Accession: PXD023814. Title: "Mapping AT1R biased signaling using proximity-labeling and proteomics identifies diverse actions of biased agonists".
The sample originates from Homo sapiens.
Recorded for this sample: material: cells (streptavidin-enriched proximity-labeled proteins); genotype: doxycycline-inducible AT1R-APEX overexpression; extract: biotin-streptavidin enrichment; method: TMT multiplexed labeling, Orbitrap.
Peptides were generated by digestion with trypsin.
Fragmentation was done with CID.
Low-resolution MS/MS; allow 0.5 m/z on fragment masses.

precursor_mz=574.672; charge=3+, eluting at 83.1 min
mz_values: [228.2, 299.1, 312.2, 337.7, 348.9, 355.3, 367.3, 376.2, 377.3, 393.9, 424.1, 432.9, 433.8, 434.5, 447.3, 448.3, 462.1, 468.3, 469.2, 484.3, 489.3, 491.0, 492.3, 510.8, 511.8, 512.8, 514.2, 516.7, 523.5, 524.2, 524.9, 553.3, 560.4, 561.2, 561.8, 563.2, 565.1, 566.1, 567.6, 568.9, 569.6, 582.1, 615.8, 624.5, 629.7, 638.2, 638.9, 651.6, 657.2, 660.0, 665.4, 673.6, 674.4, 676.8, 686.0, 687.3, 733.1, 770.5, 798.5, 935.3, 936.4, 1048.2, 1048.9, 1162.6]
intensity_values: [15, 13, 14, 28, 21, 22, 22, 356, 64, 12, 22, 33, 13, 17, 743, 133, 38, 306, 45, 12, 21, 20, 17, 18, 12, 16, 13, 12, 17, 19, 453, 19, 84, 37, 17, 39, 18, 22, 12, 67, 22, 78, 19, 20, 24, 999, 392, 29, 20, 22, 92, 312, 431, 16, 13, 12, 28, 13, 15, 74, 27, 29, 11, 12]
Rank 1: [TMT6plex]-NLFEMAINLAK[TMT6plex]
Assignment confidence: 0.99
Explained intensity: 74% | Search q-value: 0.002 | Organism: Homo sapiens | Precursor neutral mass: 1720.994 Da | Order not fixed by the main ion series: N1-M5
Interpreted peaks: 638.2: b9++, 447.3: y2, 524.9: b7++, 674.4: y4, 376.2: y1, 673.6: b10++, 468.3: b6++, 448.3: y2 isotope, 560.4: y3, 935.3: b6, 568.9: parent-H2O+++, 377.3: y1 isotope, 432.9: b5++, 337.7: y4++, 936.4: b6 isotope